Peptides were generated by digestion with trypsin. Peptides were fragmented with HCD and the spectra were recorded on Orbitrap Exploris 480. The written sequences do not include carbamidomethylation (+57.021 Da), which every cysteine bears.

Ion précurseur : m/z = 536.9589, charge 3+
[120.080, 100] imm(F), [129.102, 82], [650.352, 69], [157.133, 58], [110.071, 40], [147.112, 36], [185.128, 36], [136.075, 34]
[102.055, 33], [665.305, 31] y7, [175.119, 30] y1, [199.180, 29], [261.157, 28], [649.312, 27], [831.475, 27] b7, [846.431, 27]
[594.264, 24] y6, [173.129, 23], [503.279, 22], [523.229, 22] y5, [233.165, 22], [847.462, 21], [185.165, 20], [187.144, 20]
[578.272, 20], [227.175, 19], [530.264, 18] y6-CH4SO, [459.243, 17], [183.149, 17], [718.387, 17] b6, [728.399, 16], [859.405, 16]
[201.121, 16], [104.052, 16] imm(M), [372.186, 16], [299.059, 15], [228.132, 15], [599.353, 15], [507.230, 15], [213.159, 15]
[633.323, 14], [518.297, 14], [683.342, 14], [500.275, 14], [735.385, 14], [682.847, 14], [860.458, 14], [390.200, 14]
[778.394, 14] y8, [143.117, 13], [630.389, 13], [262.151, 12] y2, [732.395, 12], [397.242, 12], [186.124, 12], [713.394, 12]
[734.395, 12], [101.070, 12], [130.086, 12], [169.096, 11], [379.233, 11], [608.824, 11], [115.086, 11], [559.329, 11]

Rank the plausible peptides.
MKPTLFLLAAGM(+15.99)GSR
Match confidence: 98%
Competing matches: none

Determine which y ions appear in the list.
y1, y2, y5, y6, y7 and y8.